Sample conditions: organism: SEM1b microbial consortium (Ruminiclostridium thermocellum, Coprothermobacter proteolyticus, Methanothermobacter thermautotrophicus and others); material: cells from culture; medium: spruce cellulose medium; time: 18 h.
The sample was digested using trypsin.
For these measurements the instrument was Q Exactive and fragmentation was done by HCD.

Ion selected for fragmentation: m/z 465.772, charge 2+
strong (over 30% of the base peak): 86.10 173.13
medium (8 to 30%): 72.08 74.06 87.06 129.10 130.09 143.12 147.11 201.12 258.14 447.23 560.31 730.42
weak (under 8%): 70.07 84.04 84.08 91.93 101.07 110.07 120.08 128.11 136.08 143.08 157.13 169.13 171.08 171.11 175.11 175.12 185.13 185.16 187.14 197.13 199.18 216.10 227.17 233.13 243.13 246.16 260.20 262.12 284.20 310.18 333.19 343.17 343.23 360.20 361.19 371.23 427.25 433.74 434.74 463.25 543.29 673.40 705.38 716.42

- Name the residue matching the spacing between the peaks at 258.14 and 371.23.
  The gap is 113.09, which matches leucine or isoleucine (L/I), residue mass 113.08.

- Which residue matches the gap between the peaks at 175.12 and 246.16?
  The gap comes to 71.04. The residue that fits is alanine (A), residue mass 71.04.

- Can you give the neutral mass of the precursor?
  Taking the proton mass 1.00728 off the m/z and then multiplying by 2 gives 929.529 Da.

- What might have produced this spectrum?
  1. SLGLLSNAR 99%

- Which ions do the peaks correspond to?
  {"86.10": "imm. L/I", "87.06": "imm. N", "143.12": "int LG-CO", "171.11": "int LG", "173.13": "a2", "175.12": "y1", "199.18": "int LL-CO", "201.12": "b2", "227.17": "int LL", "246.16": "y2", "258.14": "b3", "284.20": "int LGL", "343.17": "y3-NH3", "343.23": "a4", "360.20": "y3", "371.23": "b4", "447.23": "y4", "543.29": "y5-NH3", "560.31": "y5", "673.40": "y6", "730.42": "y7"}

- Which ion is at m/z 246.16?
  The signal at m/z 246.16 corresponds to y2, namely the last 2 residues (AR), charge 1+.